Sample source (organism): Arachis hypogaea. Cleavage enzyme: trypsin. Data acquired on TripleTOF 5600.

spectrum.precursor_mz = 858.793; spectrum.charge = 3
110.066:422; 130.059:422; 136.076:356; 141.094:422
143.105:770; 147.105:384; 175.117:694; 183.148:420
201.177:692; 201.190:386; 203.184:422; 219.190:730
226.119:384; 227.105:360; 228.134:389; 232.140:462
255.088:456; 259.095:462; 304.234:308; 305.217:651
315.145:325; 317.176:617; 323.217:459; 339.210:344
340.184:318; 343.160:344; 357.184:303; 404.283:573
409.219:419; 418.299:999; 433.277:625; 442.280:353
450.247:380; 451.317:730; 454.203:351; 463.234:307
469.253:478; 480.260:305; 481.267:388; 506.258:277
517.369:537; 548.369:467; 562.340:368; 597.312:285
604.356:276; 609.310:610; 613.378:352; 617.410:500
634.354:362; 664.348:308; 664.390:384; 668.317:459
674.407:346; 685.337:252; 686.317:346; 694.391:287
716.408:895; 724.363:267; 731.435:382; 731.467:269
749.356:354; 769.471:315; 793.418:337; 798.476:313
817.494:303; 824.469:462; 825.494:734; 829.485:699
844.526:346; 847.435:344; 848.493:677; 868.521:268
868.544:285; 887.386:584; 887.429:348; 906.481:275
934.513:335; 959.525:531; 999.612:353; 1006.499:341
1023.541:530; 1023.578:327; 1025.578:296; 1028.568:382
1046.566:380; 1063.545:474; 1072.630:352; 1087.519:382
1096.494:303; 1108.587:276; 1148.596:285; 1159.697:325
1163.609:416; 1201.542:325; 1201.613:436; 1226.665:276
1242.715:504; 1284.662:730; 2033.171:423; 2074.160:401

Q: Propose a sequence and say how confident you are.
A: (itraq8)-QLAGGLDSLTLNSLYDEAAYR 99%

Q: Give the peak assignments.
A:
m/z 136.076: Imm-Y
m/z 175.117: y1+
m/z 409.219: y3+
m/z 433.277: b1+
m/z 463.234: y4-NH3+
m/z 480.260: y4+
m/z 609.310: y5+
m/z 674.407: b4+
m/z 731.435: b5+
m/z 844.526: b6+
m/z 887.386: y7+
m/z 1006.499: y19-NH3++
m/z 1028.568: b8-H2O+
m/z 1046.566: b8+
m/z 1087.519: y9+
m/z 1201.542: y10+
m/z 1242.715: b10-H2O+

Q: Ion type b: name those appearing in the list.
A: b1, b4, b5, b6 and b8.

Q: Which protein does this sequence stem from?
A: ENTH domain-containing protein (Ahy_B03g061920, A0A444ZSD6), residues 448 to 468.

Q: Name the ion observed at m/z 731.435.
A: The peak at m/z 731.435 belongs to b5+, i.e. the first 5 residues (QLAGG), charge 1+.